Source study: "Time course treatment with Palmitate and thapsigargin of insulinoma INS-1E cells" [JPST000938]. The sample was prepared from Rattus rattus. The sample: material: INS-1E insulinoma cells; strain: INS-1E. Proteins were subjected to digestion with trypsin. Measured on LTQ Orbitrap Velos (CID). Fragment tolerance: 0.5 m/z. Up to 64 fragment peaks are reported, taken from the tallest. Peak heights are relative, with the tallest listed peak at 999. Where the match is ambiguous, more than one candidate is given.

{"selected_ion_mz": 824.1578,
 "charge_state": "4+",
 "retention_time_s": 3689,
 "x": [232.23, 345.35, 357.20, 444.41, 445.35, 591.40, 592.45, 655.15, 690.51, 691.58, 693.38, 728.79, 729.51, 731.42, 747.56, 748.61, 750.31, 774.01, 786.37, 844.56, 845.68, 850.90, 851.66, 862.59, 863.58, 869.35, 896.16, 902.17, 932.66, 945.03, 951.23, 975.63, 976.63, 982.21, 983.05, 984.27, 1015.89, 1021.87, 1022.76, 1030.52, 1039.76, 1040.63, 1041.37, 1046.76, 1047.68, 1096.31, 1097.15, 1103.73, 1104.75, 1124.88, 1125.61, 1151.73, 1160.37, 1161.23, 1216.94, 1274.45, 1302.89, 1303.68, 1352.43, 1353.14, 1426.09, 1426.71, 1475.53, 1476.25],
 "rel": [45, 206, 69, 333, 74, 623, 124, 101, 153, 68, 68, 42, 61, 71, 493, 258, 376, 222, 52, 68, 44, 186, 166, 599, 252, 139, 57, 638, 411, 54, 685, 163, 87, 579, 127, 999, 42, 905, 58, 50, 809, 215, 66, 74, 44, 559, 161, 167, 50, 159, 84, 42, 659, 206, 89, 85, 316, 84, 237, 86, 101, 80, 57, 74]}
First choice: [+304.2054]-NC[+57.0215]GSFTREEADEYVDIGALN[+0.9840]GVFVLGR (confidence 0.98)
Mods: an iTRAQ 8-plex tag on the N-terminus, carbamidomethylation on C2 and deamidation on N20
Precursor mass error: +1.3 ppm
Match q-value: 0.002
Neutral mass: 3292.602 Da
Peak identities: 232.23: y2; 345.35: y3; 444.41: y4; 445.35: y4 M+1; 591.40: y5; 592.45: y5 M+1; 690.51: y6; 691.58: y6 M+1; 693.38: b9^2; 729.51: y7-H2O; 747.56: y7; 748.61: y7 M+1; 786.37: b11^2; 844.56: y8-H2O; 845.68: y8-H2O M+1; 850.90: b12^2; 862.59: y8; 863.58: y8 M+1; 932.66: b13^2; 975.63: y9; 976.63: y9 M+1; 982.21: b14^2; 1030.52: b15-H2O^2; 1039.76: b15^2; 1046.76: y10; 1047.68: y10 M+1; 1096.31: b16^2; 1103.73: y11; 1104.75: y11 M+1; 1124.88: b17^2; 1160.37: b18^2; 1216.94: b19^2 or y12; 1274.45: b20^2; 1302.89: b21^2; 1352.43: b22^2; 1426.09: b23^2; 1475.53: b24^2